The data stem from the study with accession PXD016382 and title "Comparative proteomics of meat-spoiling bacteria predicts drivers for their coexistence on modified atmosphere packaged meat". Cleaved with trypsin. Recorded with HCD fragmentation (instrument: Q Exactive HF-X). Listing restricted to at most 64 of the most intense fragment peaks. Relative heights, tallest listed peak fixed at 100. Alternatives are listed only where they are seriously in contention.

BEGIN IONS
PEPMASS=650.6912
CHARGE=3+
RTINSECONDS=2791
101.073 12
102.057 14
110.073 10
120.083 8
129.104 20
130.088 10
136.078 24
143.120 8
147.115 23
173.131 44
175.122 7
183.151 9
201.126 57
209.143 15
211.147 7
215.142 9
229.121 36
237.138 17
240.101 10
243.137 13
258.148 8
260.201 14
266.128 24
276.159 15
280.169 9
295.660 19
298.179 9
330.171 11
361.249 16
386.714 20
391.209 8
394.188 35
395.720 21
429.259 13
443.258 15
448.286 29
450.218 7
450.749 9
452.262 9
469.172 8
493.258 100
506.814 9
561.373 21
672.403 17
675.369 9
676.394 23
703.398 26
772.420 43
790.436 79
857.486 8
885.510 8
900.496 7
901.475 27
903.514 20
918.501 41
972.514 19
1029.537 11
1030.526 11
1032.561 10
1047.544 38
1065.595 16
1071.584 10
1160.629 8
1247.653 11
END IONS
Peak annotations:
147.115	y1
260.201	y2
361.249	y3
448.286	y4
561.373	y5
676.394	y6
918.501	y8
1047.544	y9
1247.653	y11
266.128	b2
394.188	b3
493.258	b4
295.660	b5^2
703.398	b6
790.436	b7
395.720	b7^2
903.514	b8
452.262	b8^2
1032.561	b9
1160.629	b10
129.104	y1-H2O
130.088	y1-NH3
900.496	y8-H2O
901.475	y8-NH3
450.749	y8-H2O^2
1029.537	y9-H2O
1030.526	y9-NH3
772.420	b7-H2O
386.714	b7-H2O^2
885.510	b8-H2O
443.258	b8-H2O^2
173.131	int LS-CO
183.151	int PL-CO
201.126	int LS
211.147	int PL
215.142	int TL
229.121	int DL
243.137	int LE
280.169	int PLS-H2O
298.179	int PLS
330.171	int SLE
101.073	imm. Q
102.057	imm. E
110.073	imm. H
Call: AH(+57.02)QVPLSLEQNDLSTLK
Conf.: 0.50
Also possible: (+57.02)-AHQVPLSLEQNDLSTLK (0.20)
The peaks do not settle the modification site.